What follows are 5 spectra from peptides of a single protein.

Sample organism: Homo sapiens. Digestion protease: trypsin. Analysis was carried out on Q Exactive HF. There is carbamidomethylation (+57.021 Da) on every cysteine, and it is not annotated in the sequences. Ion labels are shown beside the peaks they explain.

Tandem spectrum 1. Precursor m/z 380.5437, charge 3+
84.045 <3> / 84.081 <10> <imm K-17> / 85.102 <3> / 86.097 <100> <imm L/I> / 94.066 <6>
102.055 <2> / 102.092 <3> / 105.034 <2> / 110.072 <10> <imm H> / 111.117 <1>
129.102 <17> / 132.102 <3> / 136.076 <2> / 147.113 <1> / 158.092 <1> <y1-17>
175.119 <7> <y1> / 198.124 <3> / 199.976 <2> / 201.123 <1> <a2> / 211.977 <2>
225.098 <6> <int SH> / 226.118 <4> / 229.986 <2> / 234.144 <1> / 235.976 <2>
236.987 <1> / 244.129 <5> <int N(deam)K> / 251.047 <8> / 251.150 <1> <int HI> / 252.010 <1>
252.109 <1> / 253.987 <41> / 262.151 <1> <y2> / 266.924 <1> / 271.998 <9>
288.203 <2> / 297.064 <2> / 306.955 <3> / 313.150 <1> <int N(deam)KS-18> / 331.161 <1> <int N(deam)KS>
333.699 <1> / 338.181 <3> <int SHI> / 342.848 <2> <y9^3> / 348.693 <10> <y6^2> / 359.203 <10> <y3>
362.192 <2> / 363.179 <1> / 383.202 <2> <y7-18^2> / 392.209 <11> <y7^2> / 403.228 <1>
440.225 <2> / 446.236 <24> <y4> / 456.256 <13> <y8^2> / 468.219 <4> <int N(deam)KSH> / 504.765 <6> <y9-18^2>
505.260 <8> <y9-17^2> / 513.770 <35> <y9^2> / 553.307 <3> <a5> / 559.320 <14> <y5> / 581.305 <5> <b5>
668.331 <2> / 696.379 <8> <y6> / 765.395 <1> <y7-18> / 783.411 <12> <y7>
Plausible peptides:
- IN(deam)KSHISPSR - 99%

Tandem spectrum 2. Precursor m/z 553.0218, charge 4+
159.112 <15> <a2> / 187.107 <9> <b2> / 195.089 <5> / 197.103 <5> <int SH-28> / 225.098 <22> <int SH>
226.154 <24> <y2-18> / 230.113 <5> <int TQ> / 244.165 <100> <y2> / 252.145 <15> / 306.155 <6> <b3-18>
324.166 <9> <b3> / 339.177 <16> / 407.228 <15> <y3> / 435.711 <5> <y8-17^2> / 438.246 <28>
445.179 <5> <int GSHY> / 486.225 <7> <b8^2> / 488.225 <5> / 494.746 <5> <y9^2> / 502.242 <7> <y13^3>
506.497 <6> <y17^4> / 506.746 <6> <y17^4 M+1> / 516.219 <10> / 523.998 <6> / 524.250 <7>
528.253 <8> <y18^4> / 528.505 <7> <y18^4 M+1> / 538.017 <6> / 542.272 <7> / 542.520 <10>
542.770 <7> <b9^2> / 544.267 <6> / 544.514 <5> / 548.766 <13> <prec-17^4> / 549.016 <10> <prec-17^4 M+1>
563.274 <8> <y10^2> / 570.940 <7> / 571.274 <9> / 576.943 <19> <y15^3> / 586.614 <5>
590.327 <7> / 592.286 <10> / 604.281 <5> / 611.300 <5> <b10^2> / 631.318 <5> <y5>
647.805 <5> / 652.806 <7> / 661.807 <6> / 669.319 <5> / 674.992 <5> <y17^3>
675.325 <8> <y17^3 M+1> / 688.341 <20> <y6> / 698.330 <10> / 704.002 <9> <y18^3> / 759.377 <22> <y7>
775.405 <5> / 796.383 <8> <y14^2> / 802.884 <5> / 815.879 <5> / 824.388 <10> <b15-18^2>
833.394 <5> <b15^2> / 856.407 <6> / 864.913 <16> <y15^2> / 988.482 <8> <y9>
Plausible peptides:
- VSHR(cit)HSEHIHTQAGSHYPK - 90%

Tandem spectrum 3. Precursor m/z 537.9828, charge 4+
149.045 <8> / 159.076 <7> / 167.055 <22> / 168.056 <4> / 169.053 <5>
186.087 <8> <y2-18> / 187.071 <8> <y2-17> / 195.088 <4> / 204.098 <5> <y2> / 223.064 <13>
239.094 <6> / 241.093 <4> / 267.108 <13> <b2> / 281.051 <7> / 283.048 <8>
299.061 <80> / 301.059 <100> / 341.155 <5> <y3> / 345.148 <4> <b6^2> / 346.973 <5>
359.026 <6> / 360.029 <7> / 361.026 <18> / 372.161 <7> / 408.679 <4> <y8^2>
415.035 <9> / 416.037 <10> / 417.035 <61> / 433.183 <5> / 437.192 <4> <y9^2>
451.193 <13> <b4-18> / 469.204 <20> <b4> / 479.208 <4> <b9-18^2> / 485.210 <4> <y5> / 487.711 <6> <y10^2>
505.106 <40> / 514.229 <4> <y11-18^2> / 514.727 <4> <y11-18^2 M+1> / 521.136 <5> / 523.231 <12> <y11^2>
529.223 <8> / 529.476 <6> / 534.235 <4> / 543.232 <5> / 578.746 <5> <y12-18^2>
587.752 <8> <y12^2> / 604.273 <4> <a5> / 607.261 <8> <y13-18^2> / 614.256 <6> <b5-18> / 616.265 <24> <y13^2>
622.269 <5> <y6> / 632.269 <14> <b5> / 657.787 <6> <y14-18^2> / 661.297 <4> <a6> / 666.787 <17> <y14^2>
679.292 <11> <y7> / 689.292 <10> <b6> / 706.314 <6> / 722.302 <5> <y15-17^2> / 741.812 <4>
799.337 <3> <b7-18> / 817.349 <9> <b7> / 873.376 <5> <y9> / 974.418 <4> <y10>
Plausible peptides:
- HETTYGQTGEATGHGHSGHGQ - 99%

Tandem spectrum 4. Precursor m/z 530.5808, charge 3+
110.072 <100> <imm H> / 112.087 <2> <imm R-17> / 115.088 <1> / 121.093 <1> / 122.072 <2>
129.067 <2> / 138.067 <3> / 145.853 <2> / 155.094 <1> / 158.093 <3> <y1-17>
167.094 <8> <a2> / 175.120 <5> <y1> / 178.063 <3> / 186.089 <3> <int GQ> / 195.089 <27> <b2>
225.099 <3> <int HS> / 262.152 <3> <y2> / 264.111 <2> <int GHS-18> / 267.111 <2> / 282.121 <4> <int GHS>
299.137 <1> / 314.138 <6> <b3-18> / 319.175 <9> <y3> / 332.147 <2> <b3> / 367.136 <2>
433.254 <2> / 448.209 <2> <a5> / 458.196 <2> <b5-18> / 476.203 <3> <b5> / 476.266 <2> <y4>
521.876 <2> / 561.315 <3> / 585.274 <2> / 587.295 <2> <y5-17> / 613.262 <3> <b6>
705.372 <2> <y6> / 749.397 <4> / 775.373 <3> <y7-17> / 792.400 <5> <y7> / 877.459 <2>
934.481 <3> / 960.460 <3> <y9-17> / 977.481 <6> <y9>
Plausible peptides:
- HGHSGHGQSTQR(cit)GSR - 90%

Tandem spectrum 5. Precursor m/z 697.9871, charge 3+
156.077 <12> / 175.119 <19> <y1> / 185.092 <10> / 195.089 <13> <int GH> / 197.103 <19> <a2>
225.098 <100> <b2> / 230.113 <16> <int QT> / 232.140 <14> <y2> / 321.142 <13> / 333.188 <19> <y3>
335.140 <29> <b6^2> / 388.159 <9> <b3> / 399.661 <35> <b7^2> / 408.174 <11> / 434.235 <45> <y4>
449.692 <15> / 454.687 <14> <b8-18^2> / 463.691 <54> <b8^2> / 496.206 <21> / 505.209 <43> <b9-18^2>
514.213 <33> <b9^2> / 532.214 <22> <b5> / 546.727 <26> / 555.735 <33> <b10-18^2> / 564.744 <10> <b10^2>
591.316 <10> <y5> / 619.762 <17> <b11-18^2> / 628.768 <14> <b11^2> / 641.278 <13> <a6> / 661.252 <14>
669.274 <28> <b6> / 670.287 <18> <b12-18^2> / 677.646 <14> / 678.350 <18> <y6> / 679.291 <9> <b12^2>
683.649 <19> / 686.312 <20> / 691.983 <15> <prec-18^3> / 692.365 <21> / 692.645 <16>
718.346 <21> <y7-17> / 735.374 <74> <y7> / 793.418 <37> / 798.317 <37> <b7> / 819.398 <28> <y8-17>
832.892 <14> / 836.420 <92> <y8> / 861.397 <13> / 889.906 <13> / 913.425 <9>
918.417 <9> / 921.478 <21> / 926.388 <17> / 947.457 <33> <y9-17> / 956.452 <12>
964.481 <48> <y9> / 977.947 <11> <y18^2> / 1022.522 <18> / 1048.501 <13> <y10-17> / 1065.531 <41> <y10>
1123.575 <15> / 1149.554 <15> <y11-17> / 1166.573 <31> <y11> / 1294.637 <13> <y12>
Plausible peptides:
- HSYSGHEQTTQTGSR(cit)TTGR - 90%

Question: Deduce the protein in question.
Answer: Filaggrin-2 (FLG2, Q5D862).